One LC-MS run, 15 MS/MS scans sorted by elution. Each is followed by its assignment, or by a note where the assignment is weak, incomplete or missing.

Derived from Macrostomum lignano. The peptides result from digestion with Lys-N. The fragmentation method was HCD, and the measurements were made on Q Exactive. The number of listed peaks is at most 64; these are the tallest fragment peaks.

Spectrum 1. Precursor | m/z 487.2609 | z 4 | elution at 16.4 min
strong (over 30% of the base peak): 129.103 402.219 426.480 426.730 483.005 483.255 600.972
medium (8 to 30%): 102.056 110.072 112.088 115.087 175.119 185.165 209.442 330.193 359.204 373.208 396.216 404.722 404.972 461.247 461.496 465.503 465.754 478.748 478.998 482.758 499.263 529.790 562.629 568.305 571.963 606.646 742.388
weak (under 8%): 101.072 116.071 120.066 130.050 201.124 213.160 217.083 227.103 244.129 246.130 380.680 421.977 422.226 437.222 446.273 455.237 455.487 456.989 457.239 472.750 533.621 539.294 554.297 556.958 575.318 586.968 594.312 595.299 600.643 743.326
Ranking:
  KDLRNDESTRRELARS, 90%
Share of listed intensity explained: 49% | Precursor neutral mass: 1945.014 Da | Order not fixed by the main ion series: L3-D6, T9-R11, L13-S16
Fragment assignments:
| m/z | ion |
|---|---|
| 426.480 | y14^4 |
| 426.730 | y14^4+i |
| 402.219 | y10^3 |
| 483.005 | precursor-NH3^4 |
| 483.255 | precursor-NH3^4+i |
| 359.204 | y9^3 |
| 499.263 | internal-DLRN |
| 568.305 | y14^3 |
| 742.388 | b6 |
| 606.646 | y15^3 |
| 102.056 | E immonium |
| 482.758 | precursor-H2O^4 |
| 529.790 | y9-NH3^2 |
| 112.088 | R-NH3 immonium |
| 330.193 | y8^3 |
| 594.312 | y10-NH3^2 |
| 446.273 | y4 |
| 575.318 | y5 |
| 455.237 | y15^4 |
| 227.103 | b2-NH3 |
| 455.487 | y15^4+i |
| 244.129 | b2 |

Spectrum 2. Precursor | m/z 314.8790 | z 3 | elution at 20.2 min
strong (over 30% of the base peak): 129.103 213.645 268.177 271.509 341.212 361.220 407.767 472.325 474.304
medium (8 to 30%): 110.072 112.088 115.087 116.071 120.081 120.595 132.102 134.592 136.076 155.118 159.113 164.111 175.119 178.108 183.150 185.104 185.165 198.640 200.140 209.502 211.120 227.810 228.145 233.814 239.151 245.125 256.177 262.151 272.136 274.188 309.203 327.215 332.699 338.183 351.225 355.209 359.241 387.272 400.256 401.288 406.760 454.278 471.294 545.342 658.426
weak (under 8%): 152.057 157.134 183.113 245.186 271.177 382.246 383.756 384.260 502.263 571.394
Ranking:
  KRSVARLL, 99%
Share of listed intensity explained: 34% | Precursor neutral mass: 941.615 Da | Order not fixed by the main ion series: none
Fragment assignments:
| m/z | ion |
|---|---|
| 472.325 | y4 |
| 407.767 | y7^2 |
| 341.212 | b6-NH3^2 |
| 268.177 | b2-NH3 |
| 309.203 | precursor-NH3^3 |
| 112.088 | R-NH3 immonium |
| 401.288 | y3 |
| 355.209 | b3-NH3 |
| 178.108 | b3-NH3^2 |
| 327.215 | internal-VAR |
| 132.102 | y1 |
| 134.592 | b2-NH3^2 |
| 658.426 | y6 |
| 454.278 | b4-NH3 |
| 245.186 | y2 |
| 384.260 | y3-NH3 |
| 571.394 | y5 |

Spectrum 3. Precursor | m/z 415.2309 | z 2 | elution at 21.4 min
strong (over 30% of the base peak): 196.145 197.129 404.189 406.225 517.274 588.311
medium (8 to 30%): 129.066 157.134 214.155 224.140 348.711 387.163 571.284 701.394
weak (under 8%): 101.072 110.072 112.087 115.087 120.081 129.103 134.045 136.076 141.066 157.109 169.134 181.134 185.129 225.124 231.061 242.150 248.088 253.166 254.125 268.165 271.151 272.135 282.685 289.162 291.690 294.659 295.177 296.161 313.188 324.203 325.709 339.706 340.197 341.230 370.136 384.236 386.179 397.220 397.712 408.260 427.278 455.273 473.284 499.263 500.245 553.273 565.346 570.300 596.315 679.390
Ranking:
  QLAENVR, 60%
Precursor neutral mass: 828.447 Da
Fragment assignments:
| m/z | ion |
|---|---|
| 588.311 | y5 |
| 406.225 | precursor-H2O^2 |
| 517.274 | y4 |
| 214.155 | a2 |
| 157.134 | internal-LA-CO |
| 224.140 | b2-H2O |
| 701.394 | y6 |
| 571.284 | y5-NH3 |
| 225.124 | b2-NH3 |
| 295.177 | b3-H2O |
| 500.245 | y4-NH3 |
| 499.263 | y4-H2O |
| 101.072 | a1 |
| 185.129 | internal-LA |
| 242.150 | b2 |
| 296.161 | b3-NH3 |
| 570.300 | y5-H2O |
| 112.087 | R-NH3 immonium |
| 157.109 | y1-H2O |
| 294.659 | y5^2 |
| 313.188 | b3 |

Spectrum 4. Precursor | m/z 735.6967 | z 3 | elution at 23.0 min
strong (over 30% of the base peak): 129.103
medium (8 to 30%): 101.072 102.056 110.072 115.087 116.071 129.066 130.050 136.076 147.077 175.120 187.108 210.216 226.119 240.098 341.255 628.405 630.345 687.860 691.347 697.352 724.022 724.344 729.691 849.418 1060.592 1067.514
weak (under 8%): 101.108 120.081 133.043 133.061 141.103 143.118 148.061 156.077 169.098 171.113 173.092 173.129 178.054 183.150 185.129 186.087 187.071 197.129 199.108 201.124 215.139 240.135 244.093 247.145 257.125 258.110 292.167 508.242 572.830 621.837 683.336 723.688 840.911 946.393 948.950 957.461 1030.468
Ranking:
  KYTDHADDLRRTRDQLSD, 60%
Precursor neutral mass: 2204.068 Da
Fragment assignments:
| m/z | ion |
|---|---|
| 110.072 | H immonium |
| 729.691 | precursor-H2O^3 |
| 136.076 | Y immonium |
| 630.345 | y10^2 |
| 101.072 | Q immonium |
| 687.860 | y11^2 |
| 849.418 | y14^2 |
| 840.911 | y14-NH3^2 |
| 508.242 | b4 |
| 946.393 | b8 |
| 101.108 | a1 |
| 621.837 | y10-NH3^2 |
| 948.950 | y16-NH3^2 |
| 292.167 | b2 |
| 957.461 | y16^2 |

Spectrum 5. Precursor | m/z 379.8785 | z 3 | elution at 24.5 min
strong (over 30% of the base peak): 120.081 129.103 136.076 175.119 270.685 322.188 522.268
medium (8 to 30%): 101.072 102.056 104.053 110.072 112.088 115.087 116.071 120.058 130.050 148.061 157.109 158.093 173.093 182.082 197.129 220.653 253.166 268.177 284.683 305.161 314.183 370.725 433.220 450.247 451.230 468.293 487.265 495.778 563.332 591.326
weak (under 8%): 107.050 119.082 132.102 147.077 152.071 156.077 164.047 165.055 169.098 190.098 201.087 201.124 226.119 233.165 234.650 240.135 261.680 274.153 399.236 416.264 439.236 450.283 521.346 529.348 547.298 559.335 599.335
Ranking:
  KRLSMAEFR, 95%
Share of listed intensity explained: 48% | Precursor neutral mass: 1136.614 Da | Order not fixed by the main ion series: K1-M5
Fragment assignments:
| m/z | ion |
|---|---|
| 120.081 | F immonium |
| 322.188 | y2 |
| 522.268 | y4 |
| 175.119 | y1 |
| 451.230 | y3 |
| 468.293 | b4-NH3 |
| 104.053 | M immonium |
| 102.056 | E immonium |
| 158.093 | y1-NH3 |
| 433.220 | y3-H2O |
| 305.161 | y2-NH3 |
| 268.177 | b2-NH3 |
| 112.088 | R-NH3 immonium |
| 173.093 | internal-AE-CO |
| 157.109 | y1-H2O |
| 234.650 | b4-NH3^2 |
| 201.087 | internal-AE |
| 599.335 | b5-NH3 |
| 226.119 | y3^2 |
| 201.124 | internal-LS |

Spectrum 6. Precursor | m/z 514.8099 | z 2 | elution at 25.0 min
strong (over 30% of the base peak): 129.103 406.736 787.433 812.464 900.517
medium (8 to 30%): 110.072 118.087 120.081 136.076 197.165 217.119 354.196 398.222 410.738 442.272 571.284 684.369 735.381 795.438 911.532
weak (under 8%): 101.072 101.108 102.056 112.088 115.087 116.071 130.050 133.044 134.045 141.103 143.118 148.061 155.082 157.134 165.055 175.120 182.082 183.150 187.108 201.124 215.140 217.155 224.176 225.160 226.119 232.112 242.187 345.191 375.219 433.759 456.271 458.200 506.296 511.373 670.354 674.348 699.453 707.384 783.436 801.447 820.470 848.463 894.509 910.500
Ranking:
  KLIREGDVV, 98%
Share of listed intensity explained: 43% | Precursor neutral mass: 1027.605 Da | Order not fixed by the main ion series: E5-D7
Fragment assignments:
| m/z | ion |
|---|---|
| 812.464 | b7 |
| 406.736 | b7^2 |
| 900.517 | y8 |
| 787.433 | y7 |
| 398.222 | b7-NH3^2 |
| 118.087 | y1 |
| 795.438 | b7-NH3 |
| 911.532 | b8 |
| 456.271 | b8^2 |
| 674.348 | y6 |
| 101.108 | a1 |
| 102.056 | E immonium |
| 217.155 | y2 |
| 112.088 | R-NH3 immonium |
| 506.296 | precursor-NH3^2 |
| 225.160 | b2-NH3 |
| 224.176 | b2-H2O |
| 242.187 | b2 |
| 894.509 | b8-NH3 |
| 458.200 | internal-REGD |
| 511.373 | b4 |

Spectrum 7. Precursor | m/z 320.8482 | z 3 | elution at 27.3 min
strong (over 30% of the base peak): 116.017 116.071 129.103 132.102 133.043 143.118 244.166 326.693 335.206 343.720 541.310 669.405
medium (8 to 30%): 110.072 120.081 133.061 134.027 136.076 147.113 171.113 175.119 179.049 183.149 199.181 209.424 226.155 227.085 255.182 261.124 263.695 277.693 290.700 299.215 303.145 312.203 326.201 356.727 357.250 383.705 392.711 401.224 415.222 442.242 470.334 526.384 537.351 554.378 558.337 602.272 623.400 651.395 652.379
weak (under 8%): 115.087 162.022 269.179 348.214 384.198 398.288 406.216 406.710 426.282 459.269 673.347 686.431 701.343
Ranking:
  KVRGLDC[Carbamidomethyl]L, 70%
Precursor neutral mass: 959.523 Da
Fragment assignments:
| m/z | ion |
|---|---|
| 335.206 | b6^2 |
| 133.043 | C(cam) immonium |
| 326.693 | b6-NH3^2 |
| 669.405 | b6 |
| 132.102 | y1 |
| 442.242 | internal-RGLD |
| 277.693 | b5^2 |
| 554.378 | b5 |
| 326.201 | b6-H2O^2 |
| 652.379 | b6-NH3 |
| 526.384 | a5 |
| 651.395 | b6-H2O |
| 415.222 | b7^2 |
| 537.351 | b5-NH3 |
| 269.179 | b5-NH3^2 |
| 426.282 | internal-VRGL |
| 406.216 | b7-H2O^2 |
| 406.710 | b7-NH3^2 |

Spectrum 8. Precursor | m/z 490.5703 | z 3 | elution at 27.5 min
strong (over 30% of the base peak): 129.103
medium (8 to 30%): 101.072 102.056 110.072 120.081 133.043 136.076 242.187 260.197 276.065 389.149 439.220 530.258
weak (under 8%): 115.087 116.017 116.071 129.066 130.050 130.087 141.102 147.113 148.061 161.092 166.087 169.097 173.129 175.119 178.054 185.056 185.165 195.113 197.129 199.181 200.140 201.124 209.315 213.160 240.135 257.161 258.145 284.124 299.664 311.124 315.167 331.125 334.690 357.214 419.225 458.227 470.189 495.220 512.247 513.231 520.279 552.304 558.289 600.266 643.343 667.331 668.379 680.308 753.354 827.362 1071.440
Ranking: unassigned
Precursor neutral mass: 1468.689 Da

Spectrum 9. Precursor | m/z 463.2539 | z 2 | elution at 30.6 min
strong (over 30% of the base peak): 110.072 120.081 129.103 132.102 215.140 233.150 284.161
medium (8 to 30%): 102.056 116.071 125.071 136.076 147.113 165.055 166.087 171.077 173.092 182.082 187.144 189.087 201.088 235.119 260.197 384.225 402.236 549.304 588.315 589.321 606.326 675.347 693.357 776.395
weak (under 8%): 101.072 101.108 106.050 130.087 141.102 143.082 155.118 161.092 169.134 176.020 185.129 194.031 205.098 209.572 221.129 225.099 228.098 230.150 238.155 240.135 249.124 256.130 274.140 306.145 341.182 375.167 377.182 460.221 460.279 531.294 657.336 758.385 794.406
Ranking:
  KTATFGSTL, 98%
Share of listed intensity explained: 53% | Precursor neutral mass: 924.493 Da | Order not fixed by the main ion series: K1-T2, A3-T4
Fragment assignments:
| m/z | ion |
|---|---|
| 132.102 | y1 |
| 120.081 | F immonium |
| 233.150 | y2 |
| 284.161 | b3-NH3 |
| 215.140 | y2-H2O |
| 675.347 | b7-H2O |
| 384.225 | b4-H2O |
| 402.236 | b4 |
| 606.326 | b6 |
| 693.357 | b7 |
| 776.395 | b8-H2O |
| 588.315 | b6-H2O |
| 171.077 | internal-ST-H2O |
| 549.304 | b5 |
| 189.087 | internal-ST |
| 173.092 | internal-TA |
| 249.124 | internal-TF |
| 794.406 | b8 |
| 377.182 | internal-ATFG |
| 531.294 | b5-H2O |
| 221.129 | internal-TF-CO |
| 256.130 | internal-TAT-H2O |
| 161.092 | internal-ST-CO |
| 205.098 | internal-FG |
| 230.150 | b2 |
| 101.108 | a1 |
| 306.145 | internal-TFG |
| 274.140 | internal-TAT |

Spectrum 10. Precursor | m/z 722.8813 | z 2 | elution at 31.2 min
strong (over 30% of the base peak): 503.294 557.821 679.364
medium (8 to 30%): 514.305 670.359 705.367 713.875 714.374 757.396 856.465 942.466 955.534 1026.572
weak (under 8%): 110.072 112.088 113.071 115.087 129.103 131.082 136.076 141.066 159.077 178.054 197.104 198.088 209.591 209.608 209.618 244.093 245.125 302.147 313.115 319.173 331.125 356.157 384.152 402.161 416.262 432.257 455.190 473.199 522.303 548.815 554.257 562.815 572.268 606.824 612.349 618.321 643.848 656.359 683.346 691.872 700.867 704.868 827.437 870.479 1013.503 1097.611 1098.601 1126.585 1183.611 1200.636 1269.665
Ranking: no reliable match
Precursor neutral mass: 1443.748 Da

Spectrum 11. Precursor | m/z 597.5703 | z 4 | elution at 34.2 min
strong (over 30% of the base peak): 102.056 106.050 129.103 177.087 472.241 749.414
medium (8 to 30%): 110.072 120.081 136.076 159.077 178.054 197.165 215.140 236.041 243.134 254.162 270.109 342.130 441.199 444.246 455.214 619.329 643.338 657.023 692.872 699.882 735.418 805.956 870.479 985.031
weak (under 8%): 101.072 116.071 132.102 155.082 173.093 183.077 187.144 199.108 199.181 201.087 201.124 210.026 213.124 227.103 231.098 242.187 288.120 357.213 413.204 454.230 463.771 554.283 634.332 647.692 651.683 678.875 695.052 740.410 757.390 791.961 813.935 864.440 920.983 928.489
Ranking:
  KIDDPRPTIGGKHPEDVLIEAS, 90%
Share of listed intensity explained: 44% | Precursor neutral mass: 2386.252 Da | Order not fixed by the main ion series: K1-I2, P5-G11, K12-V17, I19-E20
Fragment assignments:
| m/z | ion |
|---|---|
| 472.241 | b4 |
| 106.050 | y1 |
| 177.087 | y2 |
| 102.056 | E immonium |
| 657.023 | b18^3 |
| 159.077 | y2-H2O |
| 455.214 | b4-NH3 |
| 110.072 | H immonium |
| 342.130 | internal-PED |
| 985.031 | b18^2 |
| 619.329 | y11^2 |
| 699.882 | b13-NH3^2 |
| 441.199 | internal-IDDP |
| 444.246 | a4 |
| 288.120 | y3-H2O |
| 928.489 | b17^2 |
| 357.213 | b3 |
| 454.230 | b4-H2O |
| 554.283 | internal-PEDVL |
| 242.187 | b2 |

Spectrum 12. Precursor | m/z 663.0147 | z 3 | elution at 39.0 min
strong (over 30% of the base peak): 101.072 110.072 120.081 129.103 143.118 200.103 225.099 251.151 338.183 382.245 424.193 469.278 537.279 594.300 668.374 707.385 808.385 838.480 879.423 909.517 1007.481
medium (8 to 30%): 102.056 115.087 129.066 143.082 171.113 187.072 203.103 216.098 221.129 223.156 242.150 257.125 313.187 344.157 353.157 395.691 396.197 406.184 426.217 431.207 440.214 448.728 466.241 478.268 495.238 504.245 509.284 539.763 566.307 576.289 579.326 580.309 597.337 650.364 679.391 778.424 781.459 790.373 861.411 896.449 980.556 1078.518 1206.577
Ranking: unknown
Precursor neutral mass: 1986.022 Da

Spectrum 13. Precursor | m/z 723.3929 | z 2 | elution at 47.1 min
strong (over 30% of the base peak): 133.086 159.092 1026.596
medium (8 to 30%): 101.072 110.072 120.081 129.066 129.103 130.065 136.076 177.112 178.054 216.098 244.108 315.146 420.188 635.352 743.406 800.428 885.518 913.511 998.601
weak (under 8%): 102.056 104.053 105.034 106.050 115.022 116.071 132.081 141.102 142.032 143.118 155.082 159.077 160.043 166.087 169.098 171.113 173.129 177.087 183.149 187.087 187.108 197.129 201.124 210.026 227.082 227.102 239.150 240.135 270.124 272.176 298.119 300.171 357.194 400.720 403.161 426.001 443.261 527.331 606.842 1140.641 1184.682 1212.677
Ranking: no confident match
Precursor neutral mass: 1444.771 Da

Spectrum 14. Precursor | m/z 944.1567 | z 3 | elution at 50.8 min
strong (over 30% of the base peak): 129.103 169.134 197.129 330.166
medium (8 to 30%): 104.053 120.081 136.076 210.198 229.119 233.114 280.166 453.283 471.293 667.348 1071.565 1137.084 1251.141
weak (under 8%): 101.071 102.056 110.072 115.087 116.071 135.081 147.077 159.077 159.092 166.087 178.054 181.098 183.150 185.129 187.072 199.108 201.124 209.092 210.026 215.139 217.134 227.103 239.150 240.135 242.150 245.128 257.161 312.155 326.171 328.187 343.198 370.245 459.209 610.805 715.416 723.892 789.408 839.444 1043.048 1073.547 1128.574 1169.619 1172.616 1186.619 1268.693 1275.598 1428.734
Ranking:
  KQLTPFPSVLDSDQRSTLAGMVEPVD, 90%
Share of listed intensity explained: 44% | Precursor neutral mass: 2829.448 Da | Order not fixed by the main ion series: K1-Q2, P5-F6, P7-D13, Q14-A19, V25-D26
Fragment assignments:
| m/z | ion |
|---|---|
| 330.166 | y3 |
| 233.114 | y2 |
| 120.081 | F immonium |
| 1251.141 | b23^2 |
| 471.293 | b4 |
| 1137.084 | b21^2 |
| 1071.565 | b20^2 |
| 453.283 | b4-H2O |
| 104.053 | M immonium |
| 459.209 | y4 |
| 1186.619 | b22^2 |
| 102.056 | E immonium |
| 240.135 | b2-NH3 |
| 242.150 | internal-LAG |
| 715.416 | b6 |
| 101.071 | Q immonium |
| 257.161 | b2 |
| 239.150 | b2-H2O |
| 328.187 | internal-VLD |
| 343.198 | internal-QLT |
| 370.245 | b3 |
| 326.171 | internal-VEP |
| 1128.574 | b21-NH3^2 |
| 312.155 | y3-H2O |
| 1428.734 | b13 |
| 1043.048 | b19^2 |

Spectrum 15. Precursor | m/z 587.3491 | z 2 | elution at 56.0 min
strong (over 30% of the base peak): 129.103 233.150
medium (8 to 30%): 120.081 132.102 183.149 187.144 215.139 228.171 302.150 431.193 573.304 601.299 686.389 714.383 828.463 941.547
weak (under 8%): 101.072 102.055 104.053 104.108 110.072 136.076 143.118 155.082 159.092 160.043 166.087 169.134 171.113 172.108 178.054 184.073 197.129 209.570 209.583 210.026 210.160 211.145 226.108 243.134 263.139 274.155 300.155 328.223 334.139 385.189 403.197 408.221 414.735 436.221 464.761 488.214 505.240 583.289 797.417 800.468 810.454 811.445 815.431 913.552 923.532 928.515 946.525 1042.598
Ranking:
  KVPGFEGLLTL, 90%
Share of listed intensity explained: 50% | Precursor neutral mass: 1172.684 Da | Order not fixed by the main ion series: K1-V2, P3-L8
Fragment assignments:
| m/z | ion |
|---|---|
| 233.150 | y2 |
| 132.102 | y1 |
| 601.299 | internal-PGFEGL |
| 215.139 | y2-H2O |
| 120.081 | F immonium |
| 431.193 | internal-PGFE |
| 828.463 | b8 |
| 228.171 | b2 |
| 302.150 | internal-PGF |
| 941.547 | b9 |
| 488.214 | internal-PGFEG |
| 913.552 | a9 |
| 800.468 | a8 |
| 928.515 | y9-H2O |
| 328.223 | y3-H2O |
| 946.525 | y9 |
| 102.055 | E immonium |
| 300.155 | internal-EGL |
| 810.454 | b8-H2O |
| 210.160 | b2-H2O |
| 211.145 | b2-NH3 |
| 923.532 | b9-H2O |
| 334.139 | internal-GFE |
| 414.735 | b8^2 |
| 1042.598 | b10 |